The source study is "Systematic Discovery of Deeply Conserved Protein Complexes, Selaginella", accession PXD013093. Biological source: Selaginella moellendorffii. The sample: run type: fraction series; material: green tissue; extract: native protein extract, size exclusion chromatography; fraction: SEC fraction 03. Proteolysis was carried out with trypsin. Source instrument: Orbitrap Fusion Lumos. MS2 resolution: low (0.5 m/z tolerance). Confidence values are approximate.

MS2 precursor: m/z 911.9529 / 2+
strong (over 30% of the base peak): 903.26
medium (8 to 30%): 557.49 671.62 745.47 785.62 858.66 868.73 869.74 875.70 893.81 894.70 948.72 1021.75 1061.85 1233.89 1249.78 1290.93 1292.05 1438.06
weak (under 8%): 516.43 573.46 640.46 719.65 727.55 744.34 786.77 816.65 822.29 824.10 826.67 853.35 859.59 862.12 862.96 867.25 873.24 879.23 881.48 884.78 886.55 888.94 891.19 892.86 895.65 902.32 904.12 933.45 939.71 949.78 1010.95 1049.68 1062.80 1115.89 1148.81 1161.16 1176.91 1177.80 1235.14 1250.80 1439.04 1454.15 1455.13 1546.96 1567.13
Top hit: QQEFGGDLYNNPSIIK
Assignment confidence: 99%
Mods: none
Molecular formula: C81H123N21O27
Theoretical neutral mass: 1821.8897 Da
Explained intensity: 63%
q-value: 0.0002
Neutral mass: 1821.891 Da
Order not fixed by the main ion series: P12-K16
Annotation:
b4-NH3: 516.43
y5: 557.49
b5-NH3: 573.46
y6: 671.62
y13^2: 719.65
b7-NH3: 745.47
y7: 785.62
y7 isotope: 786.77
b8-NH3: 858.66
b8-NH3 isotope: 859.59
b8: 875.70
precursor-H2O^2: 903.26
y8: 948.72
y8 isotope: 949.78
b9-NH3: 1021.75
y9: 1061.85
y9 isotope: 1062.80
y10: 1176.91
y10 isotope: 1177.80
y11: 1233.89
b11-NH3: 1249.78
b11-NH3 isotope: 1250.80
y12: 1290.93
y12 isotope: 1292.05
y13: 1438.06
y13 isotope: 1439.04
b14-NH3: 1546.96
y14: 1567.13